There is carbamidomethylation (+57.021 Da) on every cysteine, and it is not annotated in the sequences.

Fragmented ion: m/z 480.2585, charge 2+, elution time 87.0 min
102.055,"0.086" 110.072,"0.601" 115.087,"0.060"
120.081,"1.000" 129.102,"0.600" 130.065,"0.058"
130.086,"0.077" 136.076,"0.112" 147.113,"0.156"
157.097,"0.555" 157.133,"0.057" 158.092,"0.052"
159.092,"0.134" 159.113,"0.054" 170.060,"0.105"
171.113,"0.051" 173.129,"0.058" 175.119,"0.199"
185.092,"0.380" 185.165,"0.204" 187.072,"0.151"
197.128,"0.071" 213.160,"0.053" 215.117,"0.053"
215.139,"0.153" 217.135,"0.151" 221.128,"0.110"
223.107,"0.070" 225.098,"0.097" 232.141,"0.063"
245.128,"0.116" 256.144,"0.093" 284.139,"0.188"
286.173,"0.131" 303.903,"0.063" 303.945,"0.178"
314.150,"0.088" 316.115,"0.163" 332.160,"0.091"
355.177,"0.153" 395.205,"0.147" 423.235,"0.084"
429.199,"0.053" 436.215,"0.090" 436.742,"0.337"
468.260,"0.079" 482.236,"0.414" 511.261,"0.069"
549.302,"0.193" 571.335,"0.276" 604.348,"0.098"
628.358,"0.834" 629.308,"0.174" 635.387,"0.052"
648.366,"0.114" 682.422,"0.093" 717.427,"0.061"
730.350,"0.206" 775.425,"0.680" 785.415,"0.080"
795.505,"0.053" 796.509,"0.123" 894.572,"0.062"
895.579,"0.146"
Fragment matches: 175.119 [y1 +R]; 571.335 [y4 +PWL]; 286.173 [y4^2]; 628.358 [y5 +G]; 775.425 [y6 +F]; 436.742 [y7^2 +P]; 185.092 [b2 +SP]; 332.160 [b3 +F]; 158.092 [y1-17]; 314.150 [b3-18]; 157.097 [a2]; 217.135 [internal PF-28]; 245.128 [internal PF]; 256.144 [internal PW-28]; 284.139 [internal PW]; 120.081 [immonium F]; 159.092 [immonium W]
Candidates:
1. SPFGPWLR, confident
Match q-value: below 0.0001 | Organism: Mus musculus | Stretches of unproven order: P5-L7
Further peaks fit a co-eluting peptide: IGEEIVITAHILK (3+), giving 147.113 [y1]; 171.113 [b2]; 429.199 [b4]; 682.422 [y6]; 795.505 [y7]; 894.572 [y8]

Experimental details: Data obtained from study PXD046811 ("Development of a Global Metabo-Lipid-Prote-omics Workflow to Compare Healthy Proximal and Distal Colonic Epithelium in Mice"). In terms of species, the sample is from Mus musculus. Sample conditions: genotype: wild type; health: healthy. The proteins underwent trypsin digestion. Instrument: Q Exactive HF-X; fragmentation: HCD.